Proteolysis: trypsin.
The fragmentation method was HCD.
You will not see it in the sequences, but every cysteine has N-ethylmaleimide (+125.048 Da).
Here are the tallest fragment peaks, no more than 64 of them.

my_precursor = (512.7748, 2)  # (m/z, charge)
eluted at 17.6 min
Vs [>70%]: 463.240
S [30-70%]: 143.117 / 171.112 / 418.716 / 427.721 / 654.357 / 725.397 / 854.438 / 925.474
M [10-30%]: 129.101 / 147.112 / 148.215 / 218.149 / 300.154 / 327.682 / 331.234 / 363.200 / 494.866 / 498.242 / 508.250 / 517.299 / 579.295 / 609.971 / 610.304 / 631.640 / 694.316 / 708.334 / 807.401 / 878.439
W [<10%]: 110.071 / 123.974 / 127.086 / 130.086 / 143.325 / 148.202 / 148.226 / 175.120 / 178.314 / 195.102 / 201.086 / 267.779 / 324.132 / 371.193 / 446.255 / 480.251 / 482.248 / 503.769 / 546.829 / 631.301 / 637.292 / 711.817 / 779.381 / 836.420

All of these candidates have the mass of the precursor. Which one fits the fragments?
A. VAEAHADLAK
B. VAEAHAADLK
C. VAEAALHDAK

Choice A, VAEAHADLAK.

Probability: 99%
Fragment ions: 110.071 is Imm-H; 129.101 is y1-H2O; 130.086 is y1-NH3; 143.117 is a2; 147.112 is y1; 171.112 is b2; 201.086 is internal AE; 218.149 is y2; 300.154 is b3; 324.132 is internal HAD; 327.682 is y6++; 331.234 is y3; 363.200 is y7++; 371.193 is b4; 418.716 is y8-H2O++; 427.721 is y8++; 446.255 is y4; 463.240 is y9++; 503.769 is precursor-H2O++; 508.250 is b5; 517.299 is y5; 579.295 is b6; 654.357 is y6; 694.316 is b7; 725.397 is y7; 807.401 is b8; 836.420 is y8-H2O; 854.438 is y8; 878.439 is b9; 925.474 is y9